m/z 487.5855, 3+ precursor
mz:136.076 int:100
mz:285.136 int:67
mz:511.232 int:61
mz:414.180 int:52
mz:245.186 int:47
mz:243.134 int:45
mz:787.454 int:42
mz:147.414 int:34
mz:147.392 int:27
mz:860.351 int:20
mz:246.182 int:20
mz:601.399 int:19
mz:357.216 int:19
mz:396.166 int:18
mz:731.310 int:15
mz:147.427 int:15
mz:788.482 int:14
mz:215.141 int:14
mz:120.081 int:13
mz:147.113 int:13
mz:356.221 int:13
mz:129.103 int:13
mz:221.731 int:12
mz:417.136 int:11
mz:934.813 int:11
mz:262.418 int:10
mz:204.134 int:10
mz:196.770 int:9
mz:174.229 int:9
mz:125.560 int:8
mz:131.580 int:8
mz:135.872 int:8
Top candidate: HFEPYGEILEVK, 99%
Theoretical neutral mass: 1459.7347 Da; Precursor error: -0.0 ppm; Taxon: Trichoplusia ni; Neutral mass: 1459.735 Da; Stretches of unproven order: H1-F2, I8-E10
Annotation:
136.08 → immonium Y
285.14 → b2+
511.23 → b4+
414.18 → b3+
243.13 → internal-EI
787.45 → y7+
860.35 → b7+
246.18 → y2+
601.40 → y5+
357.22 → y3-H2O+
396.17 → b3-H2O+
731.31 → b6+
215.14 → internal-EI-CO
120.08 → immonium F
147.11 → y1+
356.22 → internal-EIL
129.10 → y1-H2O+

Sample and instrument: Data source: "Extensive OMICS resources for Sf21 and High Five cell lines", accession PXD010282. Species in the dataset: Spodoptera frugiperda and Trichoplusia ni. The sample: strain: High Five; material: cells; extract: tryptic peptides, high pH reversed-phase prefractionated; method: MaxQuant Andromeda peak list, HCD FTMS. Proteolysis: trypsin. The peak lists were processed by MaxQuant, which moves fragments of known charge to their 1+ m/z.